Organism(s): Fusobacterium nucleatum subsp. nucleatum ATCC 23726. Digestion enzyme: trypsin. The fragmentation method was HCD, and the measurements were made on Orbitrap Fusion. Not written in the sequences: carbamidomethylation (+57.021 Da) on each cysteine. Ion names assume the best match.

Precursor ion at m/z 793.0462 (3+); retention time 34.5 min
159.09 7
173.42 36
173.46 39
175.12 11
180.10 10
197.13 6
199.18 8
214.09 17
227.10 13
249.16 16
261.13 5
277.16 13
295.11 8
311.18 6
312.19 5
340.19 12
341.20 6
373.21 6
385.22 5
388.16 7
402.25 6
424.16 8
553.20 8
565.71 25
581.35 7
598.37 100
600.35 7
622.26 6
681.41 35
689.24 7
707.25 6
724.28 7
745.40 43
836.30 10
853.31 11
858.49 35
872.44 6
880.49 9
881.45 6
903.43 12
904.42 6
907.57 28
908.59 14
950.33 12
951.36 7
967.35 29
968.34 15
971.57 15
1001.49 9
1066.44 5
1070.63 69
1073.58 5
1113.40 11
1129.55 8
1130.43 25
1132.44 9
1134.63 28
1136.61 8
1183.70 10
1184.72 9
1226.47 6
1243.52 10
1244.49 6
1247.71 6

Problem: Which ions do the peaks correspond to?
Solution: 175.12 is y1 | 598.37 is y5 | 745.40 is y6 | 373.21 is y6(2+) | 858.49 is y7 | 971.57 is y8 | 1134.63 is y9 | 1247.71 is y10 | 295.11 is b2 | 424.16 is b3 | 553.20 is b4 | 853.31 is b7 | 967.35 is b8 | 1130.43 is b9 | 385.22 is y3-17 | 581.35 is y5-17 | 681.41 is y6-64 | 907.57 is y8-64 | 950.33 is b8-17 | 1113.40 is b9-17 | 1226.47 is b10-17

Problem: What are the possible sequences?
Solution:
  FM[Oxidation]EEGNENYIYLIM[Oxidation]PVNIR | 99%

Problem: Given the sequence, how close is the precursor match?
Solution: Using the theoretical m/z of 793.0449, one obtains an error of +1.6 ppm.

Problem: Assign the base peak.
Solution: For m/z 598.37, the assignment is y5: the last 5 residues (PVNIR), charge 1+.